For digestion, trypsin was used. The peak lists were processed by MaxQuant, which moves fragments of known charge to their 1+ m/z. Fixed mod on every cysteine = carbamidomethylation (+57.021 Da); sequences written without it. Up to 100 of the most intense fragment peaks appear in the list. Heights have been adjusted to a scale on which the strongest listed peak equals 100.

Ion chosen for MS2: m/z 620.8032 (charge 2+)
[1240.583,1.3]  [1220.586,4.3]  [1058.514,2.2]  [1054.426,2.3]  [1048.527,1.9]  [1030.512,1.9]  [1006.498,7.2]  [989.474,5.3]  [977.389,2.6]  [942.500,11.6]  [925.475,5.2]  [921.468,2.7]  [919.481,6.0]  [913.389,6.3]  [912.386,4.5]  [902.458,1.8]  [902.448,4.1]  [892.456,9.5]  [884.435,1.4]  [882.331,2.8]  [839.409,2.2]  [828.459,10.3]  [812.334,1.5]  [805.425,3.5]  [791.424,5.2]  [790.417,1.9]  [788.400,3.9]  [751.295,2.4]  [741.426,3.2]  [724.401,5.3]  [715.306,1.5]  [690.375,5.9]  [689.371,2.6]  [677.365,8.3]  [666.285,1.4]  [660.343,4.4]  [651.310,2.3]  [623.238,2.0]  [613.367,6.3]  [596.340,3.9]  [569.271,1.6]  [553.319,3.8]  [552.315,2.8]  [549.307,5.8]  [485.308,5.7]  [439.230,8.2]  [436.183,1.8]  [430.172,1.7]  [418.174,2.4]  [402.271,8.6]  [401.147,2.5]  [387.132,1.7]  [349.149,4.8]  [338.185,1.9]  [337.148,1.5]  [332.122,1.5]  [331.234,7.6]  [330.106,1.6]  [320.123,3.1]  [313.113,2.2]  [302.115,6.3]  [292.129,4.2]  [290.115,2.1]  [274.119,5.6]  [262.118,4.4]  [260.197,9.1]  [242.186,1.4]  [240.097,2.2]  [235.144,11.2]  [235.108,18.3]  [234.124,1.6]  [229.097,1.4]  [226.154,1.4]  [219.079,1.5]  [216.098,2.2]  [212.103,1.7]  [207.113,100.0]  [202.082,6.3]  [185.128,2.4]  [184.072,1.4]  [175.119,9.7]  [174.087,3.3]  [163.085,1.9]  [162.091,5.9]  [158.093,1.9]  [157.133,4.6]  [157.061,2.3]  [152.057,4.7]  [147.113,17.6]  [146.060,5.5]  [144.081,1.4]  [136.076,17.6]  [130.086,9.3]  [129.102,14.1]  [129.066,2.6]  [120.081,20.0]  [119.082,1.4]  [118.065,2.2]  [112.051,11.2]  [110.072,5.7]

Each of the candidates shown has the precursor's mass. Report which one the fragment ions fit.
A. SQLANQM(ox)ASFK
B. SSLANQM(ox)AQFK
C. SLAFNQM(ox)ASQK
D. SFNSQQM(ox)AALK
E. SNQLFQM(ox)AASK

Pick D, SFNSQQM(ox)AALK.

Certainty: high
Fragment assignments:
207.113,a2
120.081,Imm-F
235.108,b2
147.113,y1
129.102,y1-H2O
942.500,y9-CH4SO
828.459,y8-CH4SO
892.456,y8
130.086,y1-NH3
260.197,y2
402.271,y4
677.365,y6
331.234,y3
1006.498,y9
613.367,y6-CH4SO
202.082,internal NS
549.307,y5
485.308,y5-CH4SO
989.474,y9-NH3
349.149,b3
157.133,internal AL-CO
660.343,y6-NH3
262.118,internal FN
788.400,y7-NH3
805.425,y7
174.087,internal NS-CO
741.426,y7-CH4SO
418.174,b4-H2O
185.128,internal AL
216.098,internal SQ
290.115,internal M(ox)AA
436.183,b4
234.124,internal FN-CO
219.079,internal M(ox)A
332.122,b3-NH3
184.072,internal NS-H2O
242.186,y2-H2O